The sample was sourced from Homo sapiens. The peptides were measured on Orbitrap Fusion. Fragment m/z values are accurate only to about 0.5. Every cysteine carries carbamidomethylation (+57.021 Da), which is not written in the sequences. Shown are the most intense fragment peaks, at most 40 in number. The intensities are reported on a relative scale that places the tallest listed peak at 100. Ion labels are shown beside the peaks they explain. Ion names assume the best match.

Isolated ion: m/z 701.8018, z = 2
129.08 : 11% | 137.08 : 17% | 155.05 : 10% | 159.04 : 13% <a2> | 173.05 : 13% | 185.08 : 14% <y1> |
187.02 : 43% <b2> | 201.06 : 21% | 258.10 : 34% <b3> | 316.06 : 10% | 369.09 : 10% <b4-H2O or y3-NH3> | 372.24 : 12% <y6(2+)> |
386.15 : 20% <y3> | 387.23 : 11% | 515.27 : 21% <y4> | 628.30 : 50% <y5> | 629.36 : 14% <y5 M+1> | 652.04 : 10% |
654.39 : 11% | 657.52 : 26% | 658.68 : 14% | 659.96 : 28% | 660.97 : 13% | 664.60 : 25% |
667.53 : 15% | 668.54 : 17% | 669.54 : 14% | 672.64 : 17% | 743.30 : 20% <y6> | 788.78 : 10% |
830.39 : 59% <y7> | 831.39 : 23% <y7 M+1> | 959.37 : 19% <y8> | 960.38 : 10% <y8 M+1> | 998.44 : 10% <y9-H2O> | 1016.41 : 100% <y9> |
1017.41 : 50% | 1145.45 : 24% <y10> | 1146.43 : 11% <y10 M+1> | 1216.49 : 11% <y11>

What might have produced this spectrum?
ADAEGESDLENSR(+10)
Estimated probability: 99%
Could also be: none found

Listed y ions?
y1, y3, y4, y5, y6, y7, y8, y9, y10 and y11.

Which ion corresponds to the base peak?
The signal at m/z 1016.41 corresponds to y9, namely the last 9 residues (GESDLENSR), charge 1+.

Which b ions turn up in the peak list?
b2 and b3.

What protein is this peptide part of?
Talin-1 (TLN1, Q9Y490), residues 842 to 854.